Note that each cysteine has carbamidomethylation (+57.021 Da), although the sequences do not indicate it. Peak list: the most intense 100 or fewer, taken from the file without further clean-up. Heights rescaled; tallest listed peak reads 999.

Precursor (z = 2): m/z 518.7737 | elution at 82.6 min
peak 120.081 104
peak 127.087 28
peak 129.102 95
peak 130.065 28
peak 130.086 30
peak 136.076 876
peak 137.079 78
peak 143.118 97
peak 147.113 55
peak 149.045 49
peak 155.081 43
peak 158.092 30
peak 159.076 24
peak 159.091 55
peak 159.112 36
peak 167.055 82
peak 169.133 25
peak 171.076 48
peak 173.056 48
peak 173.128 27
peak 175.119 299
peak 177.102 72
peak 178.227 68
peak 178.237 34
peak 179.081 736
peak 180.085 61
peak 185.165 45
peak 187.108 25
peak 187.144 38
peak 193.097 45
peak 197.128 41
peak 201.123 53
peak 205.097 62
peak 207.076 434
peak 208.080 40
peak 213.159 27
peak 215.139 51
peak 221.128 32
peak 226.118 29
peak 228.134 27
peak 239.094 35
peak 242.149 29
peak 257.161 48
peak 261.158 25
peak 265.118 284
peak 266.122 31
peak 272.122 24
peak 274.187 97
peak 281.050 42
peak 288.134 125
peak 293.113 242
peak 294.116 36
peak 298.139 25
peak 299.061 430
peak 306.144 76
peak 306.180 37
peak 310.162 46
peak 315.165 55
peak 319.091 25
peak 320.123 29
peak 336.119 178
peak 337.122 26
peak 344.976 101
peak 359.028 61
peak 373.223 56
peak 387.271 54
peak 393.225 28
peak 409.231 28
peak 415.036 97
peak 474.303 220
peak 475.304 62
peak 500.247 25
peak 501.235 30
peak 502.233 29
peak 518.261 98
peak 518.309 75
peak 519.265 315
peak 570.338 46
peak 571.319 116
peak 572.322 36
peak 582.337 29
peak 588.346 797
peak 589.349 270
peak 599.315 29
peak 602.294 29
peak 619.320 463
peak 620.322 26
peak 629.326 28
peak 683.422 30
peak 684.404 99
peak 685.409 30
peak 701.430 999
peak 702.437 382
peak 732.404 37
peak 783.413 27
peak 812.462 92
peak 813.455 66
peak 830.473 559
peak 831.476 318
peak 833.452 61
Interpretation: [Carbamyl]-YEINSLVR - 85%; or something unlisted - 15%
Calculated monoisotopic mass: 1035.5349 Da
Share of listed intensity explained: 61%
Cleavages seen: 7 of 7
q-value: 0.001
Precursor neutral mass: 1035.533 Da
Order not fixed by the main ion series: none
Ions assigned: 136.076: imm. Y, 137.079: imm. Y iso1, 158.092: y1-NH3, 173.128: internal-SL-CO, 175.119: y1, 179.081: a1, 180.085: a1 iso1, 185.165: internal-LV-CO, 201.123: internal-SL, 207.076: b1, 208.080: b1 iso1, 213.159: internal-LV, 228.134: internal-IN, 257.161: y2-NH3, 274.187: y2, 315.165: internal-INS, 336.119: b2, 337.122: b2 iso1, 387.271: y3, 474.303: y4, 475.304: y4 iso1, 570.338: y5-H2O, 571.319: y5-NH3, 572.322: y5-NH3 iso1, 588.346: y5, 589.349: y5 iso1, 683.422: y6-H2O, 684.404: y6-NH3, 685.409: y6-NH3 iso1, 701.430: y6, 702.437: y6 iso1, 812.462: y7-H2O, 830.473: y7, 831.476: y7 iso1

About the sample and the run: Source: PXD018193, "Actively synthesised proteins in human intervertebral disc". Derived from Homo sapiens. Experimental condition: material: annulus fibrosus; treatment: ex vivo explant culture with heavy arginine and lysine in hypoxia (1% oxygen); time: 7 days; medium: arginine- and lysine-free alpha-MEM with 10% dialysed FBS, Arg6 and Lys4. Proteins were digested with trypsin. Fragmentation by HCD; spectra measured on Orbitrap Fusion Lumos.